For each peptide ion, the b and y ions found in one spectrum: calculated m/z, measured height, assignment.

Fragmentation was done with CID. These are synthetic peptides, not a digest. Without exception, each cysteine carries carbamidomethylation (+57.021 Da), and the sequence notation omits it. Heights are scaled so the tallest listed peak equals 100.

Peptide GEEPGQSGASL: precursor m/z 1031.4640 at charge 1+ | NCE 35
316.114 : 1 (b3+);
347.193 : 1 (y4+);
434.225 : 1 (y5+);
470.188 : 1 (b5+);
562.283 : 1 (y6+);
598.247 : 8 (b6+);
619.305 : 1 (y7+);
685.279 : 7 (b7+);
716.357 : 100 (y8+);
742.300 : 3 (b8+);
813.337 : 22 (b9+);
845.400 : 10 (y9+);
900.369 : 19 (b10+);
974.443 : 1 (y10+)

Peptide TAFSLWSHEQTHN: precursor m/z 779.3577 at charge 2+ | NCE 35
270.120 : 7 (y2+);
320.160 : 4 (b3+);
371.167 : 11 (y3+);
383.167 : 1 (y6++);
407.193 : 5 (b4+);
499.226 : 6 (y4+);
519.723 : 5 (y8++);
520.277 : 9 (b5+);
530.248 : 2 (b9++);
576.265 : 8 (y9++);
594.278 : 1 (b10++);
619.781 : 26 (y10++);
628.269 : 22 (y5+);
644.801 : 2 (b11++);
693.315 : 65 (y11++);
706.356 : 13 (b6+);
713.331 : 70 (b12++);
728.834 : 7 (y12++);
765.327 : 37 (y6+);
793.388 : 4 (b7+);
852.359 : 88 (y7+);
930.447 : 14 (b8+);
1038.439 : 100 (y8+);
1059.489 : 24 (b9+);
1151.523 : 20 (y9+);
1187.548 : 31 (b10+);
1238.555 : 16 (y10+);
1288.596 : 39 (b11+);
1385.623 : 3 (y11+);
1425.655 : 1 (b12+)

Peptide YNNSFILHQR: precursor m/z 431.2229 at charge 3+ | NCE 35
175.119 : 1 (y1+);
220.622 : 2 (y3++);
277.164 : 5 (y4++);
278.114 : 19 (b2+);
303.178 : 4 (y2+);
333.706 : 3 (y5++);
392.156 : 2 (b3+);
407.240 : 11 (y6++);
440.236 : 8 (y3+);
450.756 : 17 (y7++);
479.188 : 1 (b4+);
495.246 : 1 (b8++);
507.778 : 100 (y8++);
553.320 : 5 (y4+);
559.275 : 1 (b9++);
564.799 : 51 (y9++);
626.257 : 1 (b5+);
666.405 : 2 (y5+);
739.341 : 1 (b6+);
813.473 : 1 (y6+);
852.425 : 1 (b7+);
900.505 : 1 (y7+)

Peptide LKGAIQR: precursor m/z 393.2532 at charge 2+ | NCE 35
175.119 : 9 (y1+);
242.168 : 20 (b5++);
242.186 : 20 (b2+);
244.153 : 1 (y4++);
299.208 : 3 (b3+);
303.178 : 4 (y2+);
306.197 : 1 (b6++);
336.711 : 17 (y6++);
370.245 : 2 (b4+);
416.262 : 4 (y3+);
483.329 : 2 (b5+);
487.299 : 5 (y4+);
544.320 : 100 (y5+);
611.388 : 2 (b6+);
672.415 : 3 (y6+)

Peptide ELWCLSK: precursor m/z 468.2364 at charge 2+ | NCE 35
147.113 : 11 (y1+);
234.145 : 41 (y2+);
243.134 : 7 (b2+);
347.173 : 100 (y5++);
347.229 : 100 (y3+);
429.213 : 3 (b3+);
507.260 : 68 (y4+);
589.244 : 1 (b4+);
693.339 : 28 (y5+);
702.328 : 3 (b5+);
789.360 : 4 (b6+);
806.423 : 1 (y6+)

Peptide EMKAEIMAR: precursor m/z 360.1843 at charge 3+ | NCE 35
123.582 : 1 (y2++);
175.119 : 19 (y1+);
189.102 : 37 (y3++);
195.096 : 2 (b3++);
245.644 : 32 (y4++);
246.156 : 65 (y2+);
261.090 : 7 (b2+);
295.136 : 3 (b5++);
310.165 : 11 (y5++);
345.684 : 10 (y6++);
351.678 : 64 (b6++);
377.197 : 100 (y3+);
389.185 : 3 (b3+);
409.731 : 12 (y7++);
417.198 : 1 (b7++);
452.717 : 3 (b8++);
460.222 : 21 (b4+);
475.252 : 6 (y8++);
490.281 : 20 (y4+);
589.265 : 1 (b5+);
619.323 : 1 (y5+);
690.360 : 1 (y6+);
702.349 : 1 (b6+);
818.455 : 1 (y7+)